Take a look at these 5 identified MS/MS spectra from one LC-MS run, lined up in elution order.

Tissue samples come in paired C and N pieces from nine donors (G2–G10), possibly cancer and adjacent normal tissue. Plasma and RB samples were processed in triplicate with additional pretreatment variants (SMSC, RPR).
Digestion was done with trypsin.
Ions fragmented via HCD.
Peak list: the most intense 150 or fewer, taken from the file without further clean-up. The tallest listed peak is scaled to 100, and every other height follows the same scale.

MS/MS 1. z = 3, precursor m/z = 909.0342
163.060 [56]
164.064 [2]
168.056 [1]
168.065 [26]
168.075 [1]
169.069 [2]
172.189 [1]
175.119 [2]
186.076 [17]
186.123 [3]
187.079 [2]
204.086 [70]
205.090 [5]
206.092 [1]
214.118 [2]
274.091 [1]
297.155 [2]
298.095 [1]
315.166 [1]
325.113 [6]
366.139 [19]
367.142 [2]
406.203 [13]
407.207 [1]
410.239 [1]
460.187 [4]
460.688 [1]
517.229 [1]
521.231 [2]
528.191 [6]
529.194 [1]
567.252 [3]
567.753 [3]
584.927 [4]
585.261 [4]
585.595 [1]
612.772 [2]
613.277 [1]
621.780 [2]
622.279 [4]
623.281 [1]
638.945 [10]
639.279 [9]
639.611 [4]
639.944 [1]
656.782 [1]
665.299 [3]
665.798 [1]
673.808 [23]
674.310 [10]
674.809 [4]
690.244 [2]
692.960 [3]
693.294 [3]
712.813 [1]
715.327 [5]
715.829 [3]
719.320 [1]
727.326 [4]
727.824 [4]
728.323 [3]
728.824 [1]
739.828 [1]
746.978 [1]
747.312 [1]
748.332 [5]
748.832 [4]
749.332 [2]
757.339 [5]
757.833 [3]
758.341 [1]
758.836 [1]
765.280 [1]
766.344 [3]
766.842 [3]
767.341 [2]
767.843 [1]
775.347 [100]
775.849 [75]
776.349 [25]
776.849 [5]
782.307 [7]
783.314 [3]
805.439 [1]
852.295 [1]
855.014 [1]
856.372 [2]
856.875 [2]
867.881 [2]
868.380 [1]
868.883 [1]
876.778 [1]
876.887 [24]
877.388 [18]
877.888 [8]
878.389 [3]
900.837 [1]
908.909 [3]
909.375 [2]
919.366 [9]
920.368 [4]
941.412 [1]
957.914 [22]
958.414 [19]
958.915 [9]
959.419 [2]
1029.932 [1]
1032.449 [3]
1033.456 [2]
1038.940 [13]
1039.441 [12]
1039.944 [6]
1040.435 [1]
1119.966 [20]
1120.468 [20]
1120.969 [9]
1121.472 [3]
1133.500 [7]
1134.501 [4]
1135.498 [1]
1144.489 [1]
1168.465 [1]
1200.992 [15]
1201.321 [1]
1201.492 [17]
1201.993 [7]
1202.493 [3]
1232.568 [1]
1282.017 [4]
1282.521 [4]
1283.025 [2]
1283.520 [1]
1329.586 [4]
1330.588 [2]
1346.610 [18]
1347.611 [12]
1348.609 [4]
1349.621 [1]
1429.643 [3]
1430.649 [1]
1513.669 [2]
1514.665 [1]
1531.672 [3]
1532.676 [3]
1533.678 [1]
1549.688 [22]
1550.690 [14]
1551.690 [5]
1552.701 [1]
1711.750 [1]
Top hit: N(+1378.48)VTLHC(+57.02)TDGSSR
Confidence in the match: 0.90
Monoisotopic mass: 2724.0802 Da
Error: +0.2 ppm
Ions assigned: HexNAc-2H2O = 168.065, HexNAc-2H2O M+1 = 169.069, y1 = 175.119, HexNAc-H2O = 186.076, a2 = 186.123, HexNAc-H2O M+1 = 187.079, HexNAc = 204.086, HexNAc M+1 = 205.090, HexNAc M+2 = 206.092, b2 = 214.118, b3-H2O = 297.155, HC(+57.02) internal = 298.095, b3 = 315.166, HexHexNAc = 366.139, HexHexNAc M+1 = 367.142, y4 = 406.203, y4 M+1 = 407.207, y8++ = 460.187, y8++ M+1 = 460.688, Y1+++ = 517.229, y5 = 521.231, Hex2HexNAc = 528.191, Hex2HexNAc M+1 = 529.194, y10++ = 567.252, y10++ M+1 = 567.753, Y2+++ = 584.927, Y2+++ M+1 = 585.261, Y2+++ M+2 = 585.595, y6 = 622.279, y6 M+1 = 623.281, Y3+++ = 638.945, Y3+++ M+1 = 639.279, Y3+++ M+2 = 639.611, Y3+++ M+3 = 639.944, Y0++ = 673.808, Y0++ M+1 = 674.310, Y0++ M+2 = 674.809, Y4+++ = 692.960, Y4+++ M+1 = 693.294, Y5+++ = 746.978, Y5+++ M+1 = 747.312, Y1++ = 775.347, Y1++ M+1 = 775.849, Y1++ M+2 = 776.349, Y1++ M+3 = 776.849, y7 = 782.307, y7 M+1 = 783.314, Y2++ = 876.887, Y2++ M+1 = 877.388, Y2++ M+2 = 877.888, Y2++ M+3 = 878.389, y8 = 919.366, y8 M+1 = 920.368, Y3++ = 957.914, Y3++ M+1 = 958.414, Y3++ M+2 = 958.915, Y3++ M+3 = 959.419, y9 = 1032.449, y9 M+1 = 1033.456, Y4++ = 1038.940, Y4++ M+1 = 1039.441, Y4++ M+2 = 1039.944, Y5++ = 1119.966, Y5++ M+1 = 1120.468, Y5++ M+2 = 1120.969, Y5++ M+3 = 1121.472, y10 = 1133.500, y10 M+1 = 1134.501, y10 M+2 = 1135.498, Y0 = 1346.610, Y0 M+1 = 1347.611, Y0 M+2 = 1348.609, Y0 M+3 = 1349.621, Y1 = 1549.688, Y1 M+1 = 1550.690, Y1 M+2 = 1551.690, Y1 M+3 = 1552.701

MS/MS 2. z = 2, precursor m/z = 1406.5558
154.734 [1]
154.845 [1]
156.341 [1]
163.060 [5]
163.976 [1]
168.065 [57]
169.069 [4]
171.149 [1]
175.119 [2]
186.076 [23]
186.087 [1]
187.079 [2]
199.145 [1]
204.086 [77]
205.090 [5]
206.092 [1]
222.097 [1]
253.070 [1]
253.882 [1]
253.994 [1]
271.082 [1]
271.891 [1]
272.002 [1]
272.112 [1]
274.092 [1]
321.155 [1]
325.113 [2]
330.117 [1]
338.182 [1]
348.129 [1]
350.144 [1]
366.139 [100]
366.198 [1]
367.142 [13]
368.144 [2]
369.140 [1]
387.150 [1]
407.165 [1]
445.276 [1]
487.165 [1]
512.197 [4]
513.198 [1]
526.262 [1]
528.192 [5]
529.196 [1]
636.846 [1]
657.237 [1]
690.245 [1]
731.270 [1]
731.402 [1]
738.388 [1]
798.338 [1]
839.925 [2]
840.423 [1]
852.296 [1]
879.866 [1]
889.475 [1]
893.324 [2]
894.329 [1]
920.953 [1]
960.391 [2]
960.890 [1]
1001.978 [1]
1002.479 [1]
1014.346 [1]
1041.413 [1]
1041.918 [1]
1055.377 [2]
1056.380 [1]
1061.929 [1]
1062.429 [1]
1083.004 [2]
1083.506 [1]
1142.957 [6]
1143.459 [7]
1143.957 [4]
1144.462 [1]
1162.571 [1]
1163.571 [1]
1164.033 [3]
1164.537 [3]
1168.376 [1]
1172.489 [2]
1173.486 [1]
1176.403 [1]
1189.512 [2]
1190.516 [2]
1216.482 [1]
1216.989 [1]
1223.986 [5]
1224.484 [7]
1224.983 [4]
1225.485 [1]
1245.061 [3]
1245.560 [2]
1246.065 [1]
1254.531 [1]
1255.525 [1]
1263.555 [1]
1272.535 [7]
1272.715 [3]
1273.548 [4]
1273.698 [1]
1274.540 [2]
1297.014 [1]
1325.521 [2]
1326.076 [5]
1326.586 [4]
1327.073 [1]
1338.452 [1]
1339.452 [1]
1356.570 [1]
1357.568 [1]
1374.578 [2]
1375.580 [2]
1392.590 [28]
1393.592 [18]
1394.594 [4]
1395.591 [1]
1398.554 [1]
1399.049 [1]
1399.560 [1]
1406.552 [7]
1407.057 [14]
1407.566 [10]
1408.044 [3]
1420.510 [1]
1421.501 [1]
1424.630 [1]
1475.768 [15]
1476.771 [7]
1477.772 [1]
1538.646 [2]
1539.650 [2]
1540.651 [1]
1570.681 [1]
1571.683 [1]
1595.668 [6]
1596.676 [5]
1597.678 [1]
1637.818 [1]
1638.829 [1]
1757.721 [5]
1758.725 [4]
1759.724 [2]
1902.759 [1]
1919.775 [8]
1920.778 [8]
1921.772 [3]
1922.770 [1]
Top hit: EEQYNSTYR carrying about 1623 Da of N-glycan of unsettled composition
Confidence in the match: 0.90
Ions assigned: HexNAc-2H2O = 168.065, HexNAc-2H2O M+1 = 169.069, y1 = 175.119, HexNAc-H2O = 186.076, HexNAc-H2O M+1 = 187.079, HexNAc = 204.086, HexNAc M+1 = 205.090, HexNAc M+2 = 206.092, HexHexNAc = 366.139, HexHexNAc M+1 = 367.142, HexHexNAc M+2 = 368.144, b3-H2O = 369.140, y4 = 526.262, Hex2HexNAc = 528.192, Hex2HexNAc M+1 = 529.196, Y4++ = 960.391, Y4++ M+1 = 960.890, Y0 = 1189.512, Y0 M+1 = 1190.516, Y1 = 1392.590, Y1 M+1 = 1393.592, Y1 M+2 = 1394.594, Y1 M+3 = 1395.591, precursor++ = 1406.552, precursor++ M+1 = 1407.057, precursor++ M+2 = 1407.566, Y2 = 1595.668, Y2 M+1 = 1596.676, Y2 M+2 = 1597.678, Y3 = 1757.721, Y3 M+1 = 1758.725, Y3 M+2 = 1759.724, Y4 = 1919.775, Y4 M+1 = 1920.778, Y4 M+2 = 1921.772, Y4 M+3 = 1922.770

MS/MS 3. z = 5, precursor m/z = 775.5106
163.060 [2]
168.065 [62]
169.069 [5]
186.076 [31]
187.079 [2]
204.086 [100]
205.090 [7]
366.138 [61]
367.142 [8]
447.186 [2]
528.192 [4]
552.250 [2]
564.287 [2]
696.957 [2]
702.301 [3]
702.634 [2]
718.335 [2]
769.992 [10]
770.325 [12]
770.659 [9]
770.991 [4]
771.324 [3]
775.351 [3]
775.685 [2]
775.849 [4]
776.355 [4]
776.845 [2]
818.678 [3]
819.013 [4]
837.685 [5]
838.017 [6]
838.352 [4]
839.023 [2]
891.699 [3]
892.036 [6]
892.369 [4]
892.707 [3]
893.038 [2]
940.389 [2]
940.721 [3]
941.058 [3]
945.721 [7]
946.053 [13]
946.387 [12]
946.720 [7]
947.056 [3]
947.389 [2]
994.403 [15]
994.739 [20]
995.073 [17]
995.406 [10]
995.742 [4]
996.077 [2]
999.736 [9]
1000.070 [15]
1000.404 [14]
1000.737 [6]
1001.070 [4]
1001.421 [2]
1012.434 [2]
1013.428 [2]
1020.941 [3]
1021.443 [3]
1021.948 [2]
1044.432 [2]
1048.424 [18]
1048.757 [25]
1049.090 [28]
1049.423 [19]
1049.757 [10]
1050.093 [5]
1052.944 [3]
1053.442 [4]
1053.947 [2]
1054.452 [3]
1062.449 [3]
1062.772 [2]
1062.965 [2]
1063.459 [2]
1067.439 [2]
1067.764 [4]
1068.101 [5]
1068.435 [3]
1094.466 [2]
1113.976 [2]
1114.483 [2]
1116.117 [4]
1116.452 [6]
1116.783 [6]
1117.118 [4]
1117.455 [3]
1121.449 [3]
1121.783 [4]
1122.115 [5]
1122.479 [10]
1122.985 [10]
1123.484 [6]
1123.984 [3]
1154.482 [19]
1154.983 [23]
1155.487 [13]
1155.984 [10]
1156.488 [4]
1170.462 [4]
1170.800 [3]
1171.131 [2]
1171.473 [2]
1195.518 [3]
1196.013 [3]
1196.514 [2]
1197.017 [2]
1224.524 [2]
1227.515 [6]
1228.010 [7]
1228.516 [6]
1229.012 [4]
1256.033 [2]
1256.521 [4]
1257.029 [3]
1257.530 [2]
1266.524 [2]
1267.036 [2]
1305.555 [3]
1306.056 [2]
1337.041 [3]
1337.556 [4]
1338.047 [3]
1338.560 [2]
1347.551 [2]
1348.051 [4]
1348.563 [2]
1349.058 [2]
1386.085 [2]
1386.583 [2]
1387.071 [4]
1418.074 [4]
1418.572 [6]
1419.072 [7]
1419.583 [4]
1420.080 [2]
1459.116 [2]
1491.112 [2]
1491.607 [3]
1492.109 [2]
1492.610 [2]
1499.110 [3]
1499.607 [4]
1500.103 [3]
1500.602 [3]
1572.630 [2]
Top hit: RHEEGHM(+15.99)LN(+1768.64)C(+57.02)TC(+57.02)FGQGR
Confidence in the match: 0.90
Monoisotopic mass: 3872.5181 Da
Error: -0.4 ppm
Ions assigned: HexNAc-2H2O = 168.065, HexNAc-2H2O M+1 = 169.069, HexNAc-H2O = 186.076, HexNAc-H2O M+1 = 187.079, HexNAc = 204.086, HexNAc M+1 = 205.090, HexHexNAc = 366.138, HexHexNAc M+1 = 367.142, b7++ = 447.186, Hex2HexNAc = 528.192, b4 = 552.250, y5 = 564.287, Y0+++ = 702.301, Y0+++ M+1 = 702.634, Y1+++ = 769.992, Y1+++ M+1 = 770.325, Y1+++ M+2 = 770.659, Y1+++ M+3 = 770.991, Y1+Fuc+++ = 818.678, Y1+Fuc+++ M+1 = 819.013, Y2+++ = 837.685, Y2+++ M+1 = 838.017, Y2+++ M+2 = 838.352, Y3+++ = 891.699, Y3+++ M+1 = 892.036, Y3+++ M+2 = 892.369, Y3+++ M+3 = 892.707, Y4+++ = 945.721, Y4+++ M+1 = 946.053, Y4+++ M+2 = 946.387, Y4+++ M+3 = 946.720, Y5+++ = 999.736, Y5+++ M+1 = 1000.070, Y5+++ M+2 = 1000.404, Y5+++ M+3 = 1000.737, Y0++ = 1052.944, Y0++ M+1 = 1053.442, Y0++ M+2 = 1053.947, Y0++ M+3 = 1054.452, Y1++ = 1154.482, Y1++ M+1 = 1154.983, Y1++ M+2 = 1155.487, Y1++ M+3 = 1155.984, Y1+Fuc++ = 1227.515, Y1+Fuc++ M+1 = 1228.010, Y1+Fuc++ M+2 = 1228.516, Y1+Fuc++ M+3 = 1229.012, Y2++ = 1256.033, Y3++ = 1337.041, Y4++ = 1418.074, Y4++ M+1 = 1418.572, Y4++ M+2 = 1419.072, Y4++ M+3 = 1419.583, Y5++ = 1499.110, Y5++ M+1 = 1499.607, Y5++ M+2 = 1500.103, Y5++ M+3 = 1500.602

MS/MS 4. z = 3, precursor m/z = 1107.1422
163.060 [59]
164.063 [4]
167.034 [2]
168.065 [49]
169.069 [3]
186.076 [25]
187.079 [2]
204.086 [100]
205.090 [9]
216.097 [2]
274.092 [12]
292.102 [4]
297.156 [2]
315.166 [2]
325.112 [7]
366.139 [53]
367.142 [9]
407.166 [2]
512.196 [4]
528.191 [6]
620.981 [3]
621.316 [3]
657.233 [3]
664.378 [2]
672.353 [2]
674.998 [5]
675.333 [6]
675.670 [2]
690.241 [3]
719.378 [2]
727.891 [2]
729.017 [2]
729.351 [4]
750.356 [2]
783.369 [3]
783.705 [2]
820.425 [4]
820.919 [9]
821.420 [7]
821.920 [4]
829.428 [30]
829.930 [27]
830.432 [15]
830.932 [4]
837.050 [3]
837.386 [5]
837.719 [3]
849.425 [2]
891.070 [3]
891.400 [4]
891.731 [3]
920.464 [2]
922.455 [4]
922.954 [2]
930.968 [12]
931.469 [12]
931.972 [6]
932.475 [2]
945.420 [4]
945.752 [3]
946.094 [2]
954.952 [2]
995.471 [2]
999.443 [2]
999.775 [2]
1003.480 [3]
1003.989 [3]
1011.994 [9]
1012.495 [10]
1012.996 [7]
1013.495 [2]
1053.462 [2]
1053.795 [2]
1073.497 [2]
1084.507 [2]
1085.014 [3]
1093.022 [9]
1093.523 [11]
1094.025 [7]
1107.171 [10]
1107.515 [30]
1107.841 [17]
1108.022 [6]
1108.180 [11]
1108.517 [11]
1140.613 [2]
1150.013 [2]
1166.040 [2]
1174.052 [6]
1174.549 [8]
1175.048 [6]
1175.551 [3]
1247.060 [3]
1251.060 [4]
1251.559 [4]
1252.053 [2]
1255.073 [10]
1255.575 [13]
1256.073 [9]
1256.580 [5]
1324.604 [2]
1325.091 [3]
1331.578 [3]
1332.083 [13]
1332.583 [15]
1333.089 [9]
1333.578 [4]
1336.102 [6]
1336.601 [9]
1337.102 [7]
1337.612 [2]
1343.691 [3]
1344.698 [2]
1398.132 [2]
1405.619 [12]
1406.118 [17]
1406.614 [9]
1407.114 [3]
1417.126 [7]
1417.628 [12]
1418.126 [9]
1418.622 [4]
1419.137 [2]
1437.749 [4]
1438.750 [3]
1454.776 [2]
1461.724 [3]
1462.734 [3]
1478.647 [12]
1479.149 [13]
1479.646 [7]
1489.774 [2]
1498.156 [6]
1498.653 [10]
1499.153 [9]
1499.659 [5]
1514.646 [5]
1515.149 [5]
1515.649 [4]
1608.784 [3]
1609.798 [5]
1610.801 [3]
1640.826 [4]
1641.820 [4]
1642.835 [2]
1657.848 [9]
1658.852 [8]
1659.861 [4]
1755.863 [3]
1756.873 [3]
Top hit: QSVPAHFVALNGSK carrying about 1865 Da of N-glycan of unsettled composition
Confidence in the match: 0.90
Ions assigned: HexNAc-2H2O = 168.065, HexNAc-2H2O M+1 = 169.069, HexNAc-H2O = 186.076, HexNAc-H2O M+1 = 187.079, HexNAc = 204.086, HexNAc M+1 = 205.090, b2 = 216.097, b3-H2O = 297.156, b3 = 315.166, HexHexNAc = 366.139, HexHexNAc M+1 = 367.142, Hex2HexNAc = 528.191, Y2+++ = 620.981, Y2+++ M+1 = 621.316, Y3+++ = 674.998, Y3+++ M+1 = 675.333, Y3+++ M+2 = 675.670, Y0++ = 727.891, Y4+++ = 729.017, Y4+++ M+1 = 729.351, b7-NH3 = 750.356, Y1++ = 829.428, Y1++ M+1 = 829.930, Y1++ M+2 = 830.432, Y1++ M+3 = 830.932, b8-NH3 = 849.425, b9-NH3 = 920.464, Y2++ = 930.968, Y2++ M+1 = 931.469, Y2++ M+2 = 931.972, Y2++ M+3 = 932.475, Y3++ = 1011.994, Y3++ M+1 = 1012.495, Y3++ M+2 = 1012.996, Y3++ M+3 = 1013.495, Y4++ = 1093.022, Y4++ M+1 = 1093.523, Y4++ M+2 = 1094.025, y11 = 1140.613, Y5++ = 1174.052, Y5++ M+1 = 1174.549, Y5++ M+2 = 1175.048, Y5++ M+3 = 1175.551, Y0 = 1454.776, Y1 = 1657.848, Y1 M+1 = 1658.852, Y1 M+2 = 1659.861

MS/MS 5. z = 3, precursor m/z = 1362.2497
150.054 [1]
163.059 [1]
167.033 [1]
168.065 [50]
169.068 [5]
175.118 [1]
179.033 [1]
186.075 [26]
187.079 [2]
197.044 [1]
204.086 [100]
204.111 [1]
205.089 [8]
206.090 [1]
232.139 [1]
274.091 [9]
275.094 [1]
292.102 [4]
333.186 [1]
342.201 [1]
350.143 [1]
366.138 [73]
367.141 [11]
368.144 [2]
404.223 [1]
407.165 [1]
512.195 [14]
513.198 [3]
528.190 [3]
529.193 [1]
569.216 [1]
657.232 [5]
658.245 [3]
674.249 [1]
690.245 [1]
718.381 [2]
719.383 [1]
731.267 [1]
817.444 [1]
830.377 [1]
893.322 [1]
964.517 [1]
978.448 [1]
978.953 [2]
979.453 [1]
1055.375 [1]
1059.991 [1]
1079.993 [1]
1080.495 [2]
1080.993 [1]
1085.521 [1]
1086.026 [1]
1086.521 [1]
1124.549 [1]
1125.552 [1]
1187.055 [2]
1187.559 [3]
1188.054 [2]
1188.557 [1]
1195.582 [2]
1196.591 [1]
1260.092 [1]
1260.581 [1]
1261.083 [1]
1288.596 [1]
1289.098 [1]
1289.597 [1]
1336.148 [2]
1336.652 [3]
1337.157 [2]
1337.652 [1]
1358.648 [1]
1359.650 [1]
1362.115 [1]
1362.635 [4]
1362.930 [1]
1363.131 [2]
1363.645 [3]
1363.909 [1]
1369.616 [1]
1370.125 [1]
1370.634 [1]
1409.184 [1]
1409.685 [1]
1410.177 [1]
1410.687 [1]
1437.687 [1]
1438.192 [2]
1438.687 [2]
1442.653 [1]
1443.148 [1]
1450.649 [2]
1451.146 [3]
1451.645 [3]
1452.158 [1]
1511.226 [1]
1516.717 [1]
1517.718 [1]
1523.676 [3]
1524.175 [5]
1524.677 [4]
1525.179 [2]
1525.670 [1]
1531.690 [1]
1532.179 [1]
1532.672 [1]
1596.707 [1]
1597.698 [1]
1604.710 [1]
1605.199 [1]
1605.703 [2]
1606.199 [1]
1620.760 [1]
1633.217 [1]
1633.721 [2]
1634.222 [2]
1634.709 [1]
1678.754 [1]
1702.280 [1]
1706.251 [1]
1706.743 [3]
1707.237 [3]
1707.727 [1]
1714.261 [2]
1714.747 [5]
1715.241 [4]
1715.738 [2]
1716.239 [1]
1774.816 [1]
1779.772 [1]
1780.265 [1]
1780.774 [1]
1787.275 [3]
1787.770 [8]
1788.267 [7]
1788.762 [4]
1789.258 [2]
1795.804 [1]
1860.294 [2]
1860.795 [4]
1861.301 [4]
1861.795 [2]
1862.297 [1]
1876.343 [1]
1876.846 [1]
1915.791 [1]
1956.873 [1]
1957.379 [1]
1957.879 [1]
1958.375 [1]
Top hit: ITPNNNGTYAC(+57.02)FVSNLATGR with an N-glycan of about 1915 Da, composition not settled
Confidence in the match: 0.90
Ions assigned: HexNAc-2H2O = 168.065, HexNAc-2H2O M+1 = 169.068, HexNAc-H2O = 186.075, HexNAc-H2O M+1 = 187.079, HexNAc = 204.086, HexNAc M+1 = 205.089, HexNAc M+2 = 206.090, y2 = 232.139, HexHexNAc = 366.138, HexHexNAc M+1 = 367.141, HexHexNAc M+2 = 368.144, y4 = 404.223, HexHexNAcFuc = 512.195, HexHexNAcFuc M+1 = 513.198, Hex2HexNAc = 528.190, Hex2HexNAc M+1 = 529.193, y7 = 718.381, y7 M+1 = 719.383, y10 = 1124.549, y10 M+1 = 1125.552, Y1++ = 1187.055, Y1++ M+1 = 1187.559, Y1++ M+2 = 1188.054, Y1++ M+3 = 1188.557, y11 = 1195.582, y11 M+1 = 1196.591, y12 = 1358.648, y12 M+1 = 1359.650, Y4++ = 1450.649, Y4++ M+1 = 1451.146, Y4++ M+2 = 1451.645, Y4++ M+3 = 1452.158